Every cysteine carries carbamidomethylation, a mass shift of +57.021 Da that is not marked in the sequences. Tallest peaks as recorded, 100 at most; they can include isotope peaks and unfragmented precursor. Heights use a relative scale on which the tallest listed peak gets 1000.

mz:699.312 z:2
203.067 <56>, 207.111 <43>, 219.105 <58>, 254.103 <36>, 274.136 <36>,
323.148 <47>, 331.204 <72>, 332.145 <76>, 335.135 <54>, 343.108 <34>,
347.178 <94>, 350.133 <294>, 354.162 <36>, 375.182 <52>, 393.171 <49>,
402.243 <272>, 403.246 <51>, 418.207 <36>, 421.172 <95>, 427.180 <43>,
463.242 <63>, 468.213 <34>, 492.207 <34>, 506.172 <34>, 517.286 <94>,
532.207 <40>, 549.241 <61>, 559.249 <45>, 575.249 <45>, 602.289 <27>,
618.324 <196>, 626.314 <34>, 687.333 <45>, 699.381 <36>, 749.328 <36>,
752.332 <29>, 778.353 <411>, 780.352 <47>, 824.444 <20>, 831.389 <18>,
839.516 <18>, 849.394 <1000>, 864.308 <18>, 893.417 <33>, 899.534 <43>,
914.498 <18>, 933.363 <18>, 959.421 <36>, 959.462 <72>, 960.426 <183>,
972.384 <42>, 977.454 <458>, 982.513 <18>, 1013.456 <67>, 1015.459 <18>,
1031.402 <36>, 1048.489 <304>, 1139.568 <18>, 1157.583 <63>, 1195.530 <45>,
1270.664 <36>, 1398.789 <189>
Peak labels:
  331.20 y3
  402.24 y4
  618.32 y6
  778.35 y7
  849.39 y8
  977.45 y9
  1048.49 y10
  1195.53 y11
  203.07 b2
  350.13 b3
  421.17 b4
  549.24 b5
  831.39 y8-H2O
  959.42 y9-H2O
  960.43 y9-NH3
  532.21 b5-NH3
  864.31 b8-NH3
  418.21 internal FAQA
  403.25 y4+i
Shortlist:
#1 SDFAQACTDAGVR - 99%
Modifications: only the fixed ones
Chemical formula: C56H88N18O22S
Backbone bonds with an ion: 8 of 12
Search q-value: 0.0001
Order not shown by the fragments: S1-D2, T8-D9, G11-R13

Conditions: The sample analysed here came from Xenopus laevis. The protease used was trypsin. Instrument of acquisition: TripleTOF 4600.